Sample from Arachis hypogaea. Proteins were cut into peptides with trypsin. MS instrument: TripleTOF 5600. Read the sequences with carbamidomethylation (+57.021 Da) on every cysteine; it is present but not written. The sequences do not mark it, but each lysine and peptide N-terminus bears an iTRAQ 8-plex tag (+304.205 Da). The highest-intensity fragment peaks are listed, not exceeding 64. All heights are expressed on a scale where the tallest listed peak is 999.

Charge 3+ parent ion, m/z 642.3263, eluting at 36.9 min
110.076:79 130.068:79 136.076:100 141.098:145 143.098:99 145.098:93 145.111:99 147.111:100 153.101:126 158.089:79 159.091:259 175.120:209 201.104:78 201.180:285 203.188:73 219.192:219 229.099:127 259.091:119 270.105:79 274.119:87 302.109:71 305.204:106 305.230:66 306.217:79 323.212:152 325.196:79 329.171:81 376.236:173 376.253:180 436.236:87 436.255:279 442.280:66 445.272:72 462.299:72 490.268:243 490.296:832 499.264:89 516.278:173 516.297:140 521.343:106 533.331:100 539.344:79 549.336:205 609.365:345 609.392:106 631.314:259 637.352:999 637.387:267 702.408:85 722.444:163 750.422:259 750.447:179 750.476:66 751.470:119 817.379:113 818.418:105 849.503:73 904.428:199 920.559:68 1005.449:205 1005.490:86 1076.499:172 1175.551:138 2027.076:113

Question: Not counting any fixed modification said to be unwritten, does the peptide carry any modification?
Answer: No reportable modification.

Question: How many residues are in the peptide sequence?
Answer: 14 residues in total.

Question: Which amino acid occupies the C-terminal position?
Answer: It is arginine (R).

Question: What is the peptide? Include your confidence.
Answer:
* ANFLVATSWDNQVR | very high

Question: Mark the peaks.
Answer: 175.12 -> y1; 516.30 -> y4; 631.31 -> y5; 817.38 -> y6; 904.43 -> y7; 1005.49 -> y8; 1076.50 -> y9; 1175.55 -> y10; 376.25 -> b1; 490.30 -> b2; 637.35 -> b3; 750.45 -> b4; 849.50 -> b5; 920.56 -> b6; 158.09 -> y1-NH3; 499.26 -> y4-NH3; 462.30 -> a2; 609.37 -> a3; 722.44 -> a4; 274.12 -> int. SW; 302.11 -> int. WD; 159.09 -> immonium W

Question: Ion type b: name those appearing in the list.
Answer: b1, b2, b3, b4, b5 and b6.

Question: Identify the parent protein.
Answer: Uncharacterized protein (Ahy_B10g101289, A0A444WZC4), residues 35 to 48; it is shared, with other genes numbering 4.

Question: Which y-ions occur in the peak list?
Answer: y1, y4, y5, y6, y7, y8, y9 and y10.